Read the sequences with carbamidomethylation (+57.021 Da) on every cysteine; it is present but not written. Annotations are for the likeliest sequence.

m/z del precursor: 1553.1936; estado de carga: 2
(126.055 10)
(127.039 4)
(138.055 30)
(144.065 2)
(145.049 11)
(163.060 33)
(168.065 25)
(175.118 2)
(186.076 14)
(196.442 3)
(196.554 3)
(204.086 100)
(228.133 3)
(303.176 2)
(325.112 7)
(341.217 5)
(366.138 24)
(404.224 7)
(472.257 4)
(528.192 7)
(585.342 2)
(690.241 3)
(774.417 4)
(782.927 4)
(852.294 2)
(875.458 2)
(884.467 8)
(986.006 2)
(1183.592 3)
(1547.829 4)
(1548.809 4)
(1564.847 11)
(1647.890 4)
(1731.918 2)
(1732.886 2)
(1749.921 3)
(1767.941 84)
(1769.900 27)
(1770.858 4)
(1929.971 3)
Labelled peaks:
ion	m/z
ox HexNAc fragment	138.055
ox HexNAc fragment	144.065
ox HexNAc-2H2O	168.065
y1	175.118
ox HexNAc-H2O	186.076
ox HexNAc	204.086
b2	228.133
y2	303.176
b3	341.217
ox HexHexNAc	366.138
y3	404.224
b4	472.257
ox Hex2HexNAc	528.192
b5	585.342
Y0++	782.927
Y1++	884.467
Y2++	986.006
Y0	1564.847
Sequences that fit:
- LNLMLTFTN[Glycan:HexNAc2Hex7]ITQR, 90%
Chemical formula: C127H213N21O65S
Mass error: -0.1 ppm
Intensity explained: 53%
Bonds covered: 7 of 12
Order not fixed by the main ion series: L1-N2, T6-I10

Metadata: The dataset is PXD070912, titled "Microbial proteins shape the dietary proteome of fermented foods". The sample: material: tempeh; extract: SDS lysate, S-Trap tryptic peptides. The protease used was trypsin. Run on Orbitrap Exploris 480, fragmented with HCD.